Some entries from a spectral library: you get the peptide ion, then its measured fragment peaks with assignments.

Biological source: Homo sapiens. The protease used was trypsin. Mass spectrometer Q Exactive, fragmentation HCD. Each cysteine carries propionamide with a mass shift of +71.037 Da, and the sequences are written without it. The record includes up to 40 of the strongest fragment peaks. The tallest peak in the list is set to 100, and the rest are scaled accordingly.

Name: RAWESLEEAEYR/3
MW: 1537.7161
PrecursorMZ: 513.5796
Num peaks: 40
110.072 14
115.087 5
120.081 20
129.103 15
130.086 7
136.076 19 Imm-Y
143.081 6
147.113 11
155.082 4
158.092 5 y1-NH3
171.150 5
173.129 100
175.119 19 y1
187.071 4
201.123 35
272.160 13
288.203 8
338.183 14 y2
467.223 5 y3
470.314 5
515.277 8
538.264 10 y4
543.264 7 b4
585.339 7
586.330 6
612.288 13 b5-H2O
618.383 7
630.299 17 b5
667.297 12 y5
689.421 14
715.391 7 a6
728.409 5
729.320 5
743.388 9 b6
760.456 12
778.338 5 y6-H2O
796.347 12 y6
826.481 10
831.494 39
872.431 5 b7
Estimated confidence: firm

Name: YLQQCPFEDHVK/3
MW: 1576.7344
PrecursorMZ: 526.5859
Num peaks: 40
110.072 37 Imm-H
120.081 32 Imm-F
129.066 8
129.103 86 y1-H2O
130.033 11
130.087 17 y1-NH3
136.076 100 Imm-Y
146.093 8
147.059 33
147.113 25 y1
157.134 8
171.113 10
173.129 9
175.119 12
187.108 23
187.144 12
199.108 15
200.086 13
228.080 9
229.155 43 y2-NH3
244.166 8
246.182 9 y2
249.160 29 a2
257.126 11 int. QQ
300.156 8
310.134 14
330.204 11
366.676 9
383.241 9 y3
431.197 10
466.713 9
498.269 8 y4
528.309 24
619.258 18
626.262 10 int. PFEDH
627.305 9 y5
642.296 8 y10-H2O++
725.329 9 int. PFEDHV
774.379 10 y6
871.431 27 y7
Estimated confidence: firm